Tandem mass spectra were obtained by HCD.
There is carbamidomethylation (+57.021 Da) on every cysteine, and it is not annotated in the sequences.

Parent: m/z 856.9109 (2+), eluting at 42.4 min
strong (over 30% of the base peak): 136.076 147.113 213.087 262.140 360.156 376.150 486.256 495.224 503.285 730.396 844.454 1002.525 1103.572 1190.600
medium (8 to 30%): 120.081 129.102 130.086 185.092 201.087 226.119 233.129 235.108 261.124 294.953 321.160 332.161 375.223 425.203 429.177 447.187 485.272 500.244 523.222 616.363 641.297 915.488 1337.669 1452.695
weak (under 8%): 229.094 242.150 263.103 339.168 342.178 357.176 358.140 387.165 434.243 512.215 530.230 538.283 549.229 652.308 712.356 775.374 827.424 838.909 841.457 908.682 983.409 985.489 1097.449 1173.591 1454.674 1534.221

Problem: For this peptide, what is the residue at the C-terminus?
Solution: K, that is, lysine.

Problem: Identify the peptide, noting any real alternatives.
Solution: {"YPDFSTSANNIQIDK": "99%"}

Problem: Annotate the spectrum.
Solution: 147.11 [y1], 262.14 [y2], 375.22 [y3], 503.29 [y4], 616.36 [y5], 844.45 [y7], 915.49 [y8], 1002.53 [y9], 1103.57 [y10], 1190.60 [y11], 1337.67 [y12], 1452.70 [y13], 775.37 [y14 2+], 261.12 [b2], 376.15 [b3], 523.22 [b4], 983.41 [b9], 1097.45 [b10], 129.10 [y1-H2O], 130.09 [y1-NH3], 485.27 [y4-H2O], 486.26 [y4-NH3], 827.42 [y7-NH3], 985.49 [y9-NH3], 1173.59 [y11-NH3], 358.14 [b3-H2O], 233.13 [a2], 495.22 [a4], 185.09 [int PD-CO], 213.09 [int PD], 229.09 [int NN], 235.11 [int FS], 242.15 [int IQ], 263.10 [int DF], 342.18 [int NNI], 357.18 [int QID], 360.16 [int PDF], 387.17 [int SANN], 447.19 [int PDFS], 120.08 [immonium F], 136.08 [immonium Y]

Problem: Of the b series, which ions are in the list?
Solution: b2, b3, b4, b9 and b10.

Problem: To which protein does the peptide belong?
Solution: N-acetylgalactosamine kinase (GALK2, Q01415), residues 88 to 102.

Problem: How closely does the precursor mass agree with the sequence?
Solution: Taking 856.9099 as the calculated m/z, the error equals +1.1 ppm.

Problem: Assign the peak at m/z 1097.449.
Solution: m/z 1097.449 is b10: the first 10 residues (YPDFSTSANN), charge 1+.